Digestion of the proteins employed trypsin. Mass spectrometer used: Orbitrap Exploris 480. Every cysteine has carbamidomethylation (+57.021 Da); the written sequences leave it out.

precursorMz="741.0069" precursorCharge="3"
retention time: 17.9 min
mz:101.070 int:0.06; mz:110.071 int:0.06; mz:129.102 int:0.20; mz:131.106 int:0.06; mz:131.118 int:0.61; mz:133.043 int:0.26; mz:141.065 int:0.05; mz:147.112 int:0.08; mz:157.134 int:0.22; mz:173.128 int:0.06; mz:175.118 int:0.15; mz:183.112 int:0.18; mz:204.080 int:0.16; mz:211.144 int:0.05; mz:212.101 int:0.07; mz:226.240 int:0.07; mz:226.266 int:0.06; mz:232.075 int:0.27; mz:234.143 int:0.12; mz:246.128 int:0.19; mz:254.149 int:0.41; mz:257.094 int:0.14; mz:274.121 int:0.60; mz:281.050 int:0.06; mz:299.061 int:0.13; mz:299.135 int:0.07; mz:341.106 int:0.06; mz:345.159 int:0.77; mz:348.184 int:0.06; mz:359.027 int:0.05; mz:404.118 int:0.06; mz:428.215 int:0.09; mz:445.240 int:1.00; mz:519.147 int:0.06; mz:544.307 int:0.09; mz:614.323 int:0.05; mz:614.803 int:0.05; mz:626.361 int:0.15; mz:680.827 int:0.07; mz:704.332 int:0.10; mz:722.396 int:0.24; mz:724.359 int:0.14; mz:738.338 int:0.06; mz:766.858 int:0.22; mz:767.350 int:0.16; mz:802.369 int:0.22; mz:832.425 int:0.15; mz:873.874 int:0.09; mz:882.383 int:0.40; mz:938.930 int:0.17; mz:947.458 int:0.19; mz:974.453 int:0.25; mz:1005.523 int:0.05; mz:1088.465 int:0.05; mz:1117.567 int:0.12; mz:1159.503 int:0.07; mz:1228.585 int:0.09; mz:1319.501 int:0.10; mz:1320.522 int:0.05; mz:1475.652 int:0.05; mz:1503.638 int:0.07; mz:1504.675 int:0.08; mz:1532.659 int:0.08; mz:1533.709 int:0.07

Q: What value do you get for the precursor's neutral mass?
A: Taking the proton mass 1.00728 off the m/z and then multiplying by 3 gives 2219.999 Da.

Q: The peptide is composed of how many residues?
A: 20 amino acid residues.

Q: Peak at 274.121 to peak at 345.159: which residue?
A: The observed gap, 71.038, agrees with the residue mass of alanine (A), 71.037.

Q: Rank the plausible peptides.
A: LCALCAGDDQGLDKCVPNSK (very strong, 99%)

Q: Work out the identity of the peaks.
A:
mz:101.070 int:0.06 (imm(Q)); mz:110.071 int:0.06 (unassigned); mz:129.102 int:0.20 (y1-H2O); mz:131.106 int:0.06 (unassigned); mz:131.118 int:0.61 (unassigned); mz:133.043 int:0.26 (imm(C(cam))); mz:141.065 int:0.05 (unassigned); mz:147.112 int:0.08 (y1); mz:157.134 int:0.22 (unassigned); mz:173.128 int:0.06 (unassigned); mz:175.118 int:0.15 (unassigned); mz:183.112 int:0.18 (unassigned); mz:204.080 int:0.16 (int(CA-CO)); mz:211.144 int:0.05 (unassigned); mz:212.101 int:0.07 (int(PN)); mz:226.240 int:0.07 (unassigned); mz:226.266 int:0.06 (unassigned); mz:232.075 int:0.27 (int(CA)); mz:234.143 int:0.12 (y2); mz:246.128 int:0.19 (a2); mz:254.149 int:0.41 (unassigned); mz:257.094 int:0.14 (unassigned); mz:274.121 int:0.60 (b2); mz:281.050 int:0.06 (unassigned); mz:299.061 int:0.13 (unassigned); mz:299.135 int:0.07 (int(PNS)); mz:341.106 int:0.06 (unassigned); mz:345.159 int:0.77 (b3); mz:348.184 int:0.06 (y3); mz:359.027 int:0.05 (unassigned); mz:404.118 int:0.06 (unassigned); mz:428.215 int:0.09 (y4-NH3); mz:445.240 int:1.00 (y4); mz:519.147 int:0.06 (unassigned); mz:544.307 int:0.09 (y5); mz:614.323 int:0.05 (unassigned); mz:614.803 int:0.05 (y11-NH3^2+); mz:626.361 int:0.15 (unassigned); mz:680.827 int:0.07 (y12^2+); mz:704.332 int:0.10 (y6); mz:722.396 int:0.24 (unassigned); mz:724.359 int:0.14 (unassigned); mz:738.338 int:0.06 (y13^2+); mz:766.858 int:0.22 (y14^2+); mz:767.350 int:0.16 (unassigned); mz:802.369 int:0.22 (y15^2+); mz:832.425 int:0.15 (y7); mz:873.874 int:0.09 (y16-NH3^2+); mz:882.383 int:0.40 (y16^2+); mz:938.930 int:0.17 (y17^2+); mz:947.458 int:0.19 (y8); mz:974.453 int:0.25 (y18^2+); mz:1005.523 int:0.05 (unassigned); mz:1088.465 int:0.05 (unassigned); mz:1117.567 int:0.12 (y10); mz:1159.503 int:0.07 (unassigned); mz:1228.585 int:0.09 (y11-NH3); mz:1319.501 int:0.10 (unassigned); mz:1320.522 int:0.05 (unassigned); mz:1475.652 int:0.05 (unassigned); mz:1503.638 int:0.07 (unassigned); mz:1504.675 int:0.08 (unassigned); mz:1532.659 int:0.08 (unassigned); mz:1533.709 int:0.07 (unassigned)

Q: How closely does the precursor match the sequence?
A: Theoretical m/z = 741.0064, thus error = +0.7 ppm.